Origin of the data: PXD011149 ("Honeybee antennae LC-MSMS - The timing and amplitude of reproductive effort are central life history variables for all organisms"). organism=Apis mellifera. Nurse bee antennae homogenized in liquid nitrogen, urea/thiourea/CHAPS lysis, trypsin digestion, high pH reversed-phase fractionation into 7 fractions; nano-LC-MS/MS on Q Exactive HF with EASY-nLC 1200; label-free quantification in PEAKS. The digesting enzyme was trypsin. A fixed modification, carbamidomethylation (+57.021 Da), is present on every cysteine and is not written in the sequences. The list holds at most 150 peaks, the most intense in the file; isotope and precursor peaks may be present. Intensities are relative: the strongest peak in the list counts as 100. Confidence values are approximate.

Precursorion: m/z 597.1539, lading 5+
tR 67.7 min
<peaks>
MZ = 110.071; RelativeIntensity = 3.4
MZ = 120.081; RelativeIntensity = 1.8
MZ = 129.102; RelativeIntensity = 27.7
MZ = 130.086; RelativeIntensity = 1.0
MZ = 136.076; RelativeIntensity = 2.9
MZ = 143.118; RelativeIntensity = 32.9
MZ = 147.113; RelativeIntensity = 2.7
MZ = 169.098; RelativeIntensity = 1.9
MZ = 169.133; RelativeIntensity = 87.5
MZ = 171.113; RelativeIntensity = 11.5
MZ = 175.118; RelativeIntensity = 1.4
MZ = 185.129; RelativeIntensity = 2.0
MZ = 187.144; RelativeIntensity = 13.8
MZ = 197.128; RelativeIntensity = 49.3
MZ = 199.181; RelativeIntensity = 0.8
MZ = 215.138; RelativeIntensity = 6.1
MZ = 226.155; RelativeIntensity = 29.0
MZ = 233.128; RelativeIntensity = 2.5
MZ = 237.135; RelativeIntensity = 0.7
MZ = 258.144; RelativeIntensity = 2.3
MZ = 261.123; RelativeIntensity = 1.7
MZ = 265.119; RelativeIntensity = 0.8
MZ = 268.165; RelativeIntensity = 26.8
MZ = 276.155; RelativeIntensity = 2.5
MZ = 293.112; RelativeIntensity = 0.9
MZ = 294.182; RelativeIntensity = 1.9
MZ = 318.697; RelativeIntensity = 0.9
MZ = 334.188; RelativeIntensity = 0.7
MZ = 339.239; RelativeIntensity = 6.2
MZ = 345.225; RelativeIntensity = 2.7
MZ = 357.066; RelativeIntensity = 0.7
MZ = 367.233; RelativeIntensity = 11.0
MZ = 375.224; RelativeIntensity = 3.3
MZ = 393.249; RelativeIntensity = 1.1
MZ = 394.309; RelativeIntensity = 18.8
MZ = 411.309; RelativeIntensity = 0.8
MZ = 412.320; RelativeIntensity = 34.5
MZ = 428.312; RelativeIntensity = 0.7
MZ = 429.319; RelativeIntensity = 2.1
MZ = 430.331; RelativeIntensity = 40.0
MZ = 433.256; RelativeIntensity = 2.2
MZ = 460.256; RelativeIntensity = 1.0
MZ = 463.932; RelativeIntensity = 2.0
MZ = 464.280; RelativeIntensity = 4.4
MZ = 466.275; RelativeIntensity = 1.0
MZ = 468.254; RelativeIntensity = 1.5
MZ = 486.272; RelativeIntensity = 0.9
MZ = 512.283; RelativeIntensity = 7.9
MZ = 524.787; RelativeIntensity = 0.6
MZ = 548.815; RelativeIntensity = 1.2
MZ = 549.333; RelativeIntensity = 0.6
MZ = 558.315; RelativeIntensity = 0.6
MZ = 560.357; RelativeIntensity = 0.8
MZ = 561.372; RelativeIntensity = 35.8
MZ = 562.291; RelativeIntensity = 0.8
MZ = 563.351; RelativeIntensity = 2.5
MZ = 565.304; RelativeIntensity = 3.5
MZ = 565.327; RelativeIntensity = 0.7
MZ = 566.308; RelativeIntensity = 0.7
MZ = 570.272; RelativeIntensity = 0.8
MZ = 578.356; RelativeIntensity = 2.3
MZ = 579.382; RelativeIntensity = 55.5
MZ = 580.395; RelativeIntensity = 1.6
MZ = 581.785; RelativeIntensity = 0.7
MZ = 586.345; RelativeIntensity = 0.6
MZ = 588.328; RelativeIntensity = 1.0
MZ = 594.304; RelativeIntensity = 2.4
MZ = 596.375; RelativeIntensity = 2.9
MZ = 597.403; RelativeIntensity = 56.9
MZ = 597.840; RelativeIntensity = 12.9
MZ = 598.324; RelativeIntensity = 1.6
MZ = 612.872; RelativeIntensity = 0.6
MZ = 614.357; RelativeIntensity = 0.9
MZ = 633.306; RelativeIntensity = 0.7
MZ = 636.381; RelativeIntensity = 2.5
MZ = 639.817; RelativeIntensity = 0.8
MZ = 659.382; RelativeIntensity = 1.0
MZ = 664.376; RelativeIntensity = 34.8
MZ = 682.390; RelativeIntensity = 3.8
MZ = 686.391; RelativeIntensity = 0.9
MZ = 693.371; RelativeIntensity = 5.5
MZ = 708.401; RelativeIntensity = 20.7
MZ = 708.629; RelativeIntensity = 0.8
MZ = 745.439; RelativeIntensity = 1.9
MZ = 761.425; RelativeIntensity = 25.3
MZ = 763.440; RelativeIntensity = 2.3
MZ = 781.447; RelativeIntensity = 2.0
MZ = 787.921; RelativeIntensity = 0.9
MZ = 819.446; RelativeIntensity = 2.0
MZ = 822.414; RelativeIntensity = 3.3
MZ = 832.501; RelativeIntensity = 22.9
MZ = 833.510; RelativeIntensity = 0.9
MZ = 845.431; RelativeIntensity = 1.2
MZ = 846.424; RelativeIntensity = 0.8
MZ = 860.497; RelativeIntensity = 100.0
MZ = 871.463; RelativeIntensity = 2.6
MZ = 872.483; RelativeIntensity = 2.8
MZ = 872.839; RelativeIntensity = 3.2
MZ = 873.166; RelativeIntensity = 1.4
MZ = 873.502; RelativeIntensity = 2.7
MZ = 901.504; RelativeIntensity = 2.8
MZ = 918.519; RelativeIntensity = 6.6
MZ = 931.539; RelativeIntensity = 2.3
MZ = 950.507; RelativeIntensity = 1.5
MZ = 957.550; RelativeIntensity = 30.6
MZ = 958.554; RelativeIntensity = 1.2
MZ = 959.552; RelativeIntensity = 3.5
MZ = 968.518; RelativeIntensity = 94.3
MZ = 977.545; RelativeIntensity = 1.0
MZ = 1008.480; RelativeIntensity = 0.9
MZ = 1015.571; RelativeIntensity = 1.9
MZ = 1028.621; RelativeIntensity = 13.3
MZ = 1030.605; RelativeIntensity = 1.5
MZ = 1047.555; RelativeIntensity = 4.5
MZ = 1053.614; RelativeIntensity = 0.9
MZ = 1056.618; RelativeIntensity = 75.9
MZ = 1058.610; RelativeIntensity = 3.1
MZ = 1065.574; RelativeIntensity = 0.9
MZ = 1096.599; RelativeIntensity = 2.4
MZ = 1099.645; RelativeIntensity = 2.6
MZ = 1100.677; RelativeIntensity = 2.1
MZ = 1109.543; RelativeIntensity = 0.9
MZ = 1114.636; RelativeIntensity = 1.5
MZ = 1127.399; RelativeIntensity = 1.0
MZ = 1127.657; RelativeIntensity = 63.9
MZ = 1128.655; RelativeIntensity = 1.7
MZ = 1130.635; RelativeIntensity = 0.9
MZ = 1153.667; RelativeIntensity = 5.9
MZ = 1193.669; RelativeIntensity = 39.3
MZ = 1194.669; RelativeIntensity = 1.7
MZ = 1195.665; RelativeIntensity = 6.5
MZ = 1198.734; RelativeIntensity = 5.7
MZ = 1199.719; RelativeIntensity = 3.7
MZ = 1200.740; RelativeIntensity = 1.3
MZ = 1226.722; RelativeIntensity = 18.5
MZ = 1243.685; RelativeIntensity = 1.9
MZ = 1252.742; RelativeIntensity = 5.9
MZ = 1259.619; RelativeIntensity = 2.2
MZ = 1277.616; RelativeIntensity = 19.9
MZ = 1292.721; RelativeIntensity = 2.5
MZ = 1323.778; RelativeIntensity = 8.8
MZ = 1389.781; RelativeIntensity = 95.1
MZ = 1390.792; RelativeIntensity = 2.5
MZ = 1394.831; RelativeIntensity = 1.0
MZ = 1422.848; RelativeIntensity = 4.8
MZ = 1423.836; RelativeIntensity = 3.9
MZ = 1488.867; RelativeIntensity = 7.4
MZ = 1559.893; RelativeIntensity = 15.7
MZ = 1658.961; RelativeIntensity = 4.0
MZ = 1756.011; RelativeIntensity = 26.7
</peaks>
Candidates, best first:
#1 AVPVPVDRPVPVPVAVPVPKPYPVHVEK, 0.99
PTMs: none
Elemental formula: C143H229N35O34
Calculated monoisotopic mass: 2980.7266 Da
Backbone bonds with an ion: 23 of 27
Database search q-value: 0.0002
Source protein: Keratinocyte proline-rich protein isoform X1 (100576193, A0A7M7LN03)
Taxon: Apis mellifera
Observed mass: 2980.733 Da
Order taken from the database: A1-V2, D7-P9, P23-V24
Fragment ions: 1389.781: y12 | 968.518: y8 | 1127.657: b11 | 1193.669: y10 | 664.376: internal PVPVDR | 143.118: a2 | 129.102: y1-H2O | 268.165: b3 | 1756.011: y16 | 708.401: y6 | 1226.722: b12 | 1559.893: y14 | 171.113: b2 | 367.233: b4 | 1323.778: b13 | 512.283: y4 | 1488.867: y13 | 339.239: a4 | 1198.734: a12 | 693.371: internal PYPVHV | 1422.848: b14 | 464.280: b5 | 1658.961: y15 | 682.390: internal PVPKPY | 110.071: H immonium | 375.224: y3 | 136.076: Y immonium | 147.113: y1 | 871.463: y7 | 563.351: b6 | 276.155: y2 | 1292.721: y11 | 1390.792: y12 iso1 | 594.304: internal PYPVH | 258.144: y2-H2O | 931.539: b9 | 433.256: internal PVHV | 463.932: y12(3+) | 294.182: internal PVP | 1128.655: b11 iso1 | 1194.669: y10 iso1 | 1030.605: b10 | 468.254: internal PVDR | 950.507: y8-H2O | 548.815: y9(2+) | 393.249: internal VPVP | 588.328: y10-H2O(2+) | 130.086: y1-NH3 | 466.275: b9(2+) | 486.272: internal PKPY | 686.391: y12-H2O(2+) | 334.188: internal PVH